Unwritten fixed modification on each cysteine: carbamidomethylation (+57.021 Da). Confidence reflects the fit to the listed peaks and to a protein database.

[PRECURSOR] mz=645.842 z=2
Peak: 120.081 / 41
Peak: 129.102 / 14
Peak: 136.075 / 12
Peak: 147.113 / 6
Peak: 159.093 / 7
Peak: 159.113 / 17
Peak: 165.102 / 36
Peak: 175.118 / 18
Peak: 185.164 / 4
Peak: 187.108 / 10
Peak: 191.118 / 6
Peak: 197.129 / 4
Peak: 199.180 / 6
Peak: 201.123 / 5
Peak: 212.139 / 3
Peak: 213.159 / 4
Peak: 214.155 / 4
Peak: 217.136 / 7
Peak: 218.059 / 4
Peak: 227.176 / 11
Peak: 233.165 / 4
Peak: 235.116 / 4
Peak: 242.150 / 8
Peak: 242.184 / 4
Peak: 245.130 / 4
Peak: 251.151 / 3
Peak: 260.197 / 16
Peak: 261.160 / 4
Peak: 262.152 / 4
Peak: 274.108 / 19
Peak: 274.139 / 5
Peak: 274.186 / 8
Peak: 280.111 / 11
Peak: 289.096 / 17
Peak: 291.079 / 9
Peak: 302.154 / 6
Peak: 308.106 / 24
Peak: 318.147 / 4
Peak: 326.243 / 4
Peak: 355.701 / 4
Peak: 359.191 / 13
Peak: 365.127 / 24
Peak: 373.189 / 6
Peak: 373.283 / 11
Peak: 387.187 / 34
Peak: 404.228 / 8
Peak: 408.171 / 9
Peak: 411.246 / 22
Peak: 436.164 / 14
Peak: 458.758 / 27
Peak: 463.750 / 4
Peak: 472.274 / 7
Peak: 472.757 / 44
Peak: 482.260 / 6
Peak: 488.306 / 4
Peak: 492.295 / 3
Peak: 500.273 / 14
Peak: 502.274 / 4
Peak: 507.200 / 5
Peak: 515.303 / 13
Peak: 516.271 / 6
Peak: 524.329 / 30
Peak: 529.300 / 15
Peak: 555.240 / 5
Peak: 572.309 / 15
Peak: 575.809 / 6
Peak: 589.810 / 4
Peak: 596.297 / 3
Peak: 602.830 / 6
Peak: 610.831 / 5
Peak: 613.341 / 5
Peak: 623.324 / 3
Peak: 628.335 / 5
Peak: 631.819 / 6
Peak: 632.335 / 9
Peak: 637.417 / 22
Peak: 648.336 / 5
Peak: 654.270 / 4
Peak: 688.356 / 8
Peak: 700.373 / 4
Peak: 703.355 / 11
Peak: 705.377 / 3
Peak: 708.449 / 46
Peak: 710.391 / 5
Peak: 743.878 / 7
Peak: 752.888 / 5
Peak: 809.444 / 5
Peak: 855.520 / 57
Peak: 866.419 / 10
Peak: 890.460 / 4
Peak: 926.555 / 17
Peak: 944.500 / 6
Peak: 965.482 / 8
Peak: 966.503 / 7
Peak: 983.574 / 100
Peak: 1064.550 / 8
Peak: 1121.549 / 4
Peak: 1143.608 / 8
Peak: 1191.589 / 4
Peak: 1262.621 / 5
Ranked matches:
1) FCGAFAILHVR: almost certain, 99%
Modified residues: only the fixed ones
Chemical formula: C60H91N17O13S
Calculated monoisotopic mass: 1289.6703 Da
Share of listed intensity explained: 45%
Cleavages seen: 10 of 10
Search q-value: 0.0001
Protein: Glucose 1,6-bisphosphate synthase (Pgm2l1, Q8CAA7)
Residues: 518-528
Organism: Mus musculus
Precursor neutral mass: 1289.669 Da
Peak annotations: 983.574 y9, 855.520 y7, 708.449 y6, 120.081 imm(F), 524.329 y4, 308.106 b2, 365.127 b3, 637.417 y5, 411.246 y3, 175.118 y1, 289.096 int. CGA, 926.555 y8, 572.309 y10^2, 436.164 b4, 227.176 int. IL, 280.111 a2, 408.171 a4, 274.186 y2, 1143.608 y10, 199.180 int. IL-CO, 218.059 int. CG, 654.270 b6, 492.295 y9^2, 251.151 int. LH
Likely co-fragmented peptide: SVMLQIAATELEKEESR, charge 3, m/z 645.34; its peaks: 187.108 b2, 262.152 y2, 318.147 b3, 890.460 y7, 1191.589 y10, 1262.621 y11

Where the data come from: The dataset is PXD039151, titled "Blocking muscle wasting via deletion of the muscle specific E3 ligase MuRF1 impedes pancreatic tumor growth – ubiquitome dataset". The sample comes from Mus musculus. Tibialis anterior muscles pooled per group (3-6 mice), proteins extracted and trypsin digested, diGly (K-ε-GG) peptides enriched with the PTMScan Ubiquitin Remnant Motif kit, LC-MS/MS on Orbitrap Fusion Lumos. Experimental condition: material: tibialis anterior muscle (pooled); extract: diGly (K-ε-GG) ubiquitin remnant peptide enrichment. Protease for the digest: trypsin. Acquisition: HCD on Orbitrap Fusion Lumos.